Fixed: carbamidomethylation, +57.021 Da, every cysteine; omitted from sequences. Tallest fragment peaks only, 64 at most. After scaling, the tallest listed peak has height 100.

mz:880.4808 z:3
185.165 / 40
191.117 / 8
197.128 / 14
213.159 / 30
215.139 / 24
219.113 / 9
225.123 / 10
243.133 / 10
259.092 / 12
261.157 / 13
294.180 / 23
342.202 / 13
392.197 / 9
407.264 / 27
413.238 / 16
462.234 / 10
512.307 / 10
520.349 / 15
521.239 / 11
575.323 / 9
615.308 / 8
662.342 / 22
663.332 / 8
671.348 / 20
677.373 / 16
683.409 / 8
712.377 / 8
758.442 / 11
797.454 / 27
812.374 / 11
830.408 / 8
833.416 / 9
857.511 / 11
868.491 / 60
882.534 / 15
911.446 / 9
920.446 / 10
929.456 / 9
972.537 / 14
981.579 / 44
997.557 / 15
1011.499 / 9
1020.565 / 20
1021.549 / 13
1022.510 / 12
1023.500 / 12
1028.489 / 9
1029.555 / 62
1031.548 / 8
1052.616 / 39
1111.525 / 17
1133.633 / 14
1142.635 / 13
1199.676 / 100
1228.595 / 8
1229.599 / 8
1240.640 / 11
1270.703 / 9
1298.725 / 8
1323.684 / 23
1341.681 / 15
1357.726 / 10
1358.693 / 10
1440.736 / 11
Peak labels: y10 (1199.676); y7 (868.491); y8 (981.579); a2 (185.165); y9 (1052.616); b2 (213.159); y6 (797.454); y3 (407.264); internal-EL-CO (215.139); y2 (294.180); b12-H2O (1323.684); b12-H2O²⁺ (662.342); b12²⁺ (671.348); b4 (413.238); b9 (997.557); b8 (882.534); y4 (520.349); b12 (1341.681); internal-LF (261.157); b3 (342.202); b11 (1240.640); b5 (512.307); internal-LANY (462.234); internal-EL-H2O (225.123); internal-EL (243.133); internal-FA (219.113); b13-NH3²⁺ (712.377); y5 (683.409); internal-FA-CO (191.117)
Candidates:
* IVEAVKELDQDTVFALANYILFK 99%
Mods: none | Elemental formula: C124H195N27O36 | Monoisotopic mass: 2638.4258 Da | Precursor error: -2.0 ppm | Cleavages seen: 17 of 22 | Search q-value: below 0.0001 | Neutral mass: 2638.421 Da | Residues the ladder does not order: I1-V2, K6-L8, Q10-D11, F22-K23

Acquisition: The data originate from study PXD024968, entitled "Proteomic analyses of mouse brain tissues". The origin of the sample is Mus musculus. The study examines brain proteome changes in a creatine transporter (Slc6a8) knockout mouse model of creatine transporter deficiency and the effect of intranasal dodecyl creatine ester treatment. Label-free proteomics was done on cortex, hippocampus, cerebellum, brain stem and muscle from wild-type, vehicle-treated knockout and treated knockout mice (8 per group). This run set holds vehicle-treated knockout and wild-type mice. Peptides were produced with trypsin as the protease. Instrument used: Q Exactive HF. Fragmentation used: HCD.